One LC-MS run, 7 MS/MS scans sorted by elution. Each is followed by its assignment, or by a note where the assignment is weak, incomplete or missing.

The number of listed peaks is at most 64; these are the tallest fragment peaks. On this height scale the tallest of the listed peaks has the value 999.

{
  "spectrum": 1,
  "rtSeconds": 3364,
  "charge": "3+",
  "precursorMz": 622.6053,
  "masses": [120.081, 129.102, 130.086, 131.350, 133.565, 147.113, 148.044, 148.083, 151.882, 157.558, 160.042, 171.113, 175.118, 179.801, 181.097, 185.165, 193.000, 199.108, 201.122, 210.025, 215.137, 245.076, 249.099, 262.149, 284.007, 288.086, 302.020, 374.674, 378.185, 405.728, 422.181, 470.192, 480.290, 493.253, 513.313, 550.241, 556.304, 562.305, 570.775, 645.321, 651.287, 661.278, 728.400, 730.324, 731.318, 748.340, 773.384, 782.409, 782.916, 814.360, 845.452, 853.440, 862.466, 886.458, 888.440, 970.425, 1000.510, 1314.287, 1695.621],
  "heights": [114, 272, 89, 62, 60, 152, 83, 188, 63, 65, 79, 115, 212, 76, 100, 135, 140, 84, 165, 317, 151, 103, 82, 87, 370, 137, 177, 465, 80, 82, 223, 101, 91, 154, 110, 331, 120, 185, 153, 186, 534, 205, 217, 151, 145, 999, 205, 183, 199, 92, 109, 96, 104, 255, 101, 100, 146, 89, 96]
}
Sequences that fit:
1. VGESNLTN[Deamidated]GDEPTQC[Carbamidomethyl]SR picked at isotope +1 (confidence 0.70)
2. VGESN[Deamidated]LTNGDEPTQC[Carbamidomethyl]SR picked at isotope +1 (confidence 0.20)
Marked peaks (best match): 175.12 [y1+] | 262.15 [y2+] | 422.18 [y3+] | 550.24 [y4+] | 651.29 [y5+] | 748.34 [y6+] | 374.67 [y6++] | 730.32 [y6-H2O+] | 731.32 [y6-NH3+] | 470.19 [b5-NH3+] | 129.10 [a2+]

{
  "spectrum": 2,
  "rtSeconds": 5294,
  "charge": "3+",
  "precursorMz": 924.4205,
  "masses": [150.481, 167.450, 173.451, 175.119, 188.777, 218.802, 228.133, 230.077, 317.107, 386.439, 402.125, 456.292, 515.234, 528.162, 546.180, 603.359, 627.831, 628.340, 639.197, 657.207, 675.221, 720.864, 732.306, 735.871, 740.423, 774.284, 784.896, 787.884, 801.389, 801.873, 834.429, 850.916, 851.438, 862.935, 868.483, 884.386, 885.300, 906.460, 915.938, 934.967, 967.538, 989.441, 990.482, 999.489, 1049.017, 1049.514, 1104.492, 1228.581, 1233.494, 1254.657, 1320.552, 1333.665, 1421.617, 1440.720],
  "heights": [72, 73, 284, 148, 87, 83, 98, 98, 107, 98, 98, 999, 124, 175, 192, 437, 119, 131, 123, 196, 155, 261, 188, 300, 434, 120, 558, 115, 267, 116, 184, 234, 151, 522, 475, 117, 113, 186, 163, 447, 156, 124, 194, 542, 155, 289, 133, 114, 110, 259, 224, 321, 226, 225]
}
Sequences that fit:
1. SGGDGGDEVEGSGVGAGEGETVQHFPLAR (confidence 0.99)
Marked peaks: 175.12 [y1+] | 456.29 [y4+] | 603.36 [y5+] | 740.42 [y6+] | 868.48 [y7+] | 967.54 [y8+] | 1254.66 [y11+] | 627.83 [y11++] | 1440.72 [y13+] | 720.86 [y13++] | 784.90 [y15++] | 834.43 [y16++] | 862.94 [y17++] | 906.46 [y18++] | 934.97 [y19++] | 999.49 [y20++] | 1049.02 [y21++] | 317.11 [b4+] | 546.18 [b7+] | 675.22 [b8+] | 774.28 [b9+] | 851.44 [y7-NH3+] | 990.48 [y20-H2O++] | 528.16 [b7-H2O+] | 657.21 [b8-H2O+] | 228.13 [VQ internal] | 230.08 [GGD internal] | 1049.51 [y21++ 13C]

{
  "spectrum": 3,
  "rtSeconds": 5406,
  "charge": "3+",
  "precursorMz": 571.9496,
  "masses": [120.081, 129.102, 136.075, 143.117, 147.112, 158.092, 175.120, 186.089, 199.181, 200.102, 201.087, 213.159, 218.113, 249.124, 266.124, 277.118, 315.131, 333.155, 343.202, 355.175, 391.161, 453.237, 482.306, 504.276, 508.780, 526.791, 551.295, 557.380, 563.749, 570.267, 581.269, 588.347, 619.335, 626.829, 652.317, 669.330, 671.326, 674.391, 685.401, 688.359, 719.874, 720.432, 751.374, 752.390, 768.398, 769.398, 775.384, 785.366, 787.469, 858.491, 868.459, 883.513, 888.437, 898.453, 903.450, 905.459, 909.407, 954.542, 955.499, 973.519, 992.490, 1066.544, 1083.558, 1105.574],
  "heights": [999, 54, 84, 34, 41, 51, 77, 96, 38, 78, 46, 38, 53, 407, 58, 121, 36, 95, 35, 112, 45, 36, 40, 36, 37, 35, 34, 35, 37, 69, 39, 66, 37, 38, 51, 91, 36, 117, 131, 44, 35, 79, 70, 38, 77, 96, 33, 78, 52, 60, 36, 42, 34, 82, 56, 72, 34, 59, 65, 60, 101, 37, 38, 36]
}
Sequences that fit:
1. FENAFLSHVVSQHQA (confidence 0.99)
Marked peaks: 218.11 [y2+] | 355.18 [y3+] | 570.27 [y5+] | 669.33 [y6+] | 768.40 [y7+] | 905.46 [y8+] | 453.24 [y8++] | 992.49 [y9+] | 1105.57 [y10+] | 626.83 [y11++] | 277.12 [b2+] | 391.16 [b3+] | 200.10 [y2-H2O+] | 201.09 [y2-NH3+] | 751.37 [y7-NH3+] | 888.44 [y8-NH3+] | 775.38 [y14-NH3++] | 671.33 [b12-H2O++] | 249.12 [a2+] | 158.09 [NA-CO internal] | 186.09 [NA internal] | 266.12 [QH internal] | 315.13 [ENA internal] | 333.16 [NAF internal] | 120.08 [Imm-F]

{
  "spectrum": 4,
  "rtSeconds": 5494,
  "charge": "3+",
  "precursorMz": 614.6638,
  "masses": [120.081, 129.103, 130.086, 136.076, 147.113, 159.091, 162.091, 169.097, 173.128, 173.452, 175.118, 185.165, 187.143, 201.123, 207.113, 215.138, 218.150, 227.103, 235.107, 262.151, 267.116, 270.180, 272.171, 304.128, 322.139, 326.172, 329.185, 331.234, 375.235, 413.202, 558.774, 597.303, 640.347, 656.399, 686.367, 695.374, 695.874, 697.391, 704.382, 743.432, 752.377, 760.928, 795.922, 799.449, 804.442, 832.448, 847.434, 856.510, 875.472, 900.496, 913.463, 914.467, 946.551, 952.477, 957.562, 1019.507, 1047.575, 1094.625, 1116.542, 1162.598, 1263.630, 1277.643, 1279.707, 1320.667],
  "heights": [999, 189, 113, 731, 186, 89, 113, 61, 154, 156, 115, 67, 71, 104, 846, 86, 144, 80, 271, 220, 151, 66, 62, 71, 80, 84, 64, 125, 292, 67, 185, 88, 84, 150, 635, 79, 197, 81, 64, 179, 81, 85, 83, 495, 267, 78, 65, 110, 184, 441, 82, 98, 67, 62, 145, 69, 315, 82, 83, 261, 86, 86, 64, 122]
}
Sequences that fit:
1. AYSIQGQHTISPLDLAK (confidence 0.99)
Marked peaks: 147.11 [y1+] | 218.15 [y2+] | 331.23 [y3+] | 656.40 [y6+] | 743.43 [y7+] | 856.51 [y8+] | 957.56 [y9+] | 1094.63 [y10+] | 1279.71 [y12+] | 640.35 [y12++] | 704.38 [y13++] | 760.93 [y14++] | 804.44 [y15++] | 235.11 [b2+] | 322.14 [b3+] | 129.10 [y1-H2O+] | 130.09 [y1-NH3+] | 201.12 [y2-NH3+] | 695.37 [y13-H2O++] | 695.87 [y13-NH3++] | 795.92 [y15-NH3++] | 304.13 [b3-H2O+] | 207.11 [a2+] | 326.17 [PLD internal] | 329.19 [SIQ internal] | 413.20 [SPLD internal] | 136.08 [Imm-Y]

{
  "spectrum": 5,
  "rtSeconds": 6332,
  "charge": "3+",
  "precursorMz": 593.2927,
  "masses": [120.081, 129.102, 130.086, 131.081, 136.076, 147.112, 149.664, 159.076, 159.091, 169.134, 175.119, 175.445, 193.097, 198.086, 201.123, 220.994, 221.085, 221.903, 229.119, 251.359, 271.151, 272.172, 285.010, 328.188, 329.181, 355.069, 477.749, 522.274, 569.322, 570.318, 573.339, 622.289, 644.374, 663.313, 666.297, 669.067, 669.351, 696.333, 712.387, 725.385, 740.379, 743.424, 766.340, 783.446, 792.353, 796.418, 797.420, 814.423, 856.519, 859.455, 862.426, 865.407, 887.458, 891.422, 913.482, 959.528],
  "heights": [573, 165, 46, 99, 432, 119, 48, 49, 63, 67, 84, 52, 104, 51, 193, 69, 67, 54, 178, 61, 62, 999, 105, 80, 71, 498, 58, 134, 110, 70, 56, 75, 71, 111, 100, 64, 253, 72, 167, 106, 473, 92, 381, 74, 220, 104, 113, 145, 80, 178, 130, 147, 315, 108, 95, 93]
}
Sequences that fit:
1. [Carbamidomethyl]-RGGPPFAFVEFEDPR (confidence 0.60)
Marked peaks: 175.12 [y1+] | 272.17 [y2+] | 663.31 [y5+] | 792.35 [y6+] | 891.42 [y7+] | 271.15 [b2+] | 522.27 [b5+] | 669.35 [b6+] | 740.38 [b7+] | 887.46 [b8+] | 696.33 [b12++] | 712.39 [a7+] | 859.46 [a8+] | 120.08 [Imm-F]

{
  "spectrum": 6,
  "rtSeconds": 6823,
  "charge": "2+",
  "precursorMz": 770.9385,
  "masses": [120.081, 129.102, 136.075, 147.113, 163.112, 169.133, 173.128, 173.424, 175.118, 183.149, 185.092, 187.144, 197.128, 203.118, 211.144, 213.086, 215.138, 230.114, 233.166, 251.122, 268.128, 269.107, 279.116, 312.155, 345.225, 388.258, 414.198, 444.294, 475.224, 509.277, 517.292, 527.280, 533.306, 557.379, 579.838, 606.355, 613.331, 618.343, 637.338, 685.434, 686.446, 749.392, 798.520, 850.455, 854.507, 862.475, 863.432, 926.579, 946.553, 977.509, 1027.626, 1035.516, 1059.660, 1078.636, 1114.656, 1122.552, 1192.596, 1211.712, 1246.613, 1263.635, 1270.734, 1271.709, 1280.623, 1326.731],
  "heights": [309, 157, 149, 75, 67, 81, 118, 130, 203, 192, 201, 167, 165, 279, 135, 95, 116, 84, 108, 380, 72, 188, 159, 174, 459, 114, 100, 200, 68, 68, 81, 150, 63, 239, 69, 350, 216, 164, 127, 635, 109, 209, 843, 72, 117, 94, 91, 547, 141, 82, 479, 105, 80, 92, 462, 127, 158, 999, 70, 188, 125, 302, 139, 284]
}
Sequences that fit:
1. LTDPSTQLQLVGIR (confidence 0.99)
Marked peaks: 175.12 [y1+] | 345.23 [y3+] | 444.29 [y4+] | 557.38 [y5+] | 685.43 [y6+] | 798.52 [y7+] | 926.58 [y8+] | 1027.63 [y9+] | 1114.66 [y10+] | 1211.71 [y11+] | 606.36 [y11++] | 1326.73 [y12+] | 215.14 [b2+] | 197.13 [b2-H2O+] | 312.16 [b3-H2O+] | 187.14 [a2+] | 185.09 [PS internal] | 213.09 [DP internal] | 230.11 [TQ internal] | 414.20 [PSTQ internal] | 527.28 [PSTQL internal]

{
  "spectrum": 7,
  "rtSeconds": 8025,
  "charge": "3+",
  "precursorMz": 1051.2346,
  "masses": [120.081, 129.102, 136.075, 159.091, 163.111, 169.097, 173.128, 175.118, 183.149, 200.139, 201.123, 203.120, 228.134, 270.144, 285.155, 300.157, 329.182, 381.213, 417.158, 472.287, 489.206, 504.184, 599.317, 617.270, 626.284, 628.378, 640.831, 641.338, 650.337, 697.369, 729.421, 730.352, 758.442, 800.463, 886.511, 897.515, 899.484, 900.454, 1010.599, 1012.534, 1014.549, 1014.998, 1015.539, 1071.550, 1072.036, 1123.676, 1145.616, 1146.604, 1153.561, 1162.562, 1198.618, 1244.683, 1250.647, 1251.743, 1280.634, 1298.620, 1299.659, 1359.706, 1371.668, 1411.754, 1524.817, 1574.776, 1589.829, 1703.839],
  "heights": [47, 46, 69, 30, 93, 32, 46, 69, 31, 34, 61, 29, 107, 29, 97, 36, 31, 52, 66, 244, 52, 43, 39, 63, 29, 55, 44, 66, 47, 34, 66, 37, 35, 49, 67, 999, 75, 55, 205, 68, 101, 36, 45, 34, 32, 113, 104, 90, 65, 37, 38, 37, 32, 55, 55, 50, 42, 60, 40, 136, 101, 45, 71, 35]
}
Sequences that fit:
1. LREEIEELNATIISC[Carbamidomethyl]QQLLPATGVPVTR picked at isotope +1 (confidence 0.90)
Marked peaks: 175.12 [y1+] | 472.29 [y4+] | 628.38 [y6+] | 729.42 [y7+] | 800.46 [y8+] | 897.52 [y9+] | 1010.60 [y10+] | 1123.68 [y11+] | 1251.74 [y12+] | 1012.53 [b8+] | 599.32 [b10++] | 1411.75 [b12+] | 1524.82 [b13+] | 228.13 [y4-NH3++] | 1280.63 [b11-H2O+] | 640.83 [b11-H2O++] | 697.37 [b12-H2O++] | 169.10 [PA internal] | 173.13 [IS-CO internal] | 201.12 [IS internal] | 270.14 [PAT internal] | 329.18 [ATGV internal] | 417.16 [C[Carbamidomethyl]QQ internal] | 504.18 [SC[Carbamidomethyl]QQ internal] | 641.34 [b11-H2O++ 13C]

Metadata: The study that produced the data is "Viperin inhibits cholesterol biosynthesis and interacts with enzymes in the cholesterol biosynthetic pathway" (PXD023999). The origin of the sample is Homo sapiens. The study asks how the antiviral protein viperin affects cholesterol biosynthesis and which proteins it binds. FLAG-tagged viperin or empty vector was expressed in HEK293T cells, and anti-FLAG immunoprecipitates were analysed by label-free proteomics in triplicate to define the viperin interactome. Enzymatic digestion was performed using trypsin. Setup: Orbitrap Fusion, HCD.